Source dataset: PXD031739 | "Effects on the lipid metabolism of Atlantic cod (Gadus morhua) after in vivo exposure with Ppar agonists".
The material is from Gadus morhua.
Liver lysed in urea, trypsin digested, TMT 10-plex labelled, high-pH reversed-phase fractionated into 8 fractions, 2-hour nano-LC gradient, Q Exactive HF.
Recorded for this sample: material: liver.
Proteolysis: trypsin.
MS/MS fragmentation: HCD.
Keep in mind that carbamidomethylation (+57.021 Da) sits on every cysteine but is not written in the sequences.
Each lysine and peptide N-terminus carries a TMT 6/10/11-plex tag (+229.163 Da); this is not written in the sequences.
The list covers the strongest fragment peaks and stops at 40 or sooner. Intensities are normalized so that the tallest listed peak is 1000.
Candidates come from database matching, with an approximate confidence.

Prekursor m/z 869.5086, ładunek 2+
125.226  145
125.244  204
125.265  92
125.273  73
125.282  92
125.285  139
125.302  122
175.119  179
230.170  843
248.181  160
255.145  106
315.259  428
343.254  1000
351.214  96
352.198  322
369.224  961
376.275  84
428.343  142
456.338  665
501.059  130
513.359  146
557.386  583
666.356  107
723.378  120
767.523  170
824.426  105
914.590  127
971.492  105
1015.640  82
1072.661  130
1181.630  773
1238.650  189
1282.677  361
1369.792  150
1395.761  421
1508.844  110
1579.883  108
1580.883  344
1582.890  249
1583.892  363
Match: LITPLFTGPAEPPR 99%
Modifications: only the fixed ones | Formula: C79[13C]4H133N18[15N]O21 | Intensity explained: 74% | Cleavages seen: 9 of 13 | Precursor neutral mass: 1737.003 Da | Order not shown by the fragments: P4-L5, P9-E11
Peaks accounted for: 343.254 = b1; 369.224 = y3; 230.170 = whole tag; 1181.630 = y11; 456.338 = b2; 557.386 = b3; 315.259 = a1; 1395.761 = y13; 1282.677 = y12; 352.198 = y3-NH3; 175.119 = y1; 767.523 = b5; 1369.792 = b11; 428.343 = a2; 1072.661 = b8; 914.590 = b6; 723.378 = y7; 666.356 = y6; 255.145 = y2-NH3; 971.492 = y9; 824.426 = y8; 351.214 = y3-H2O; 1015.640 = b7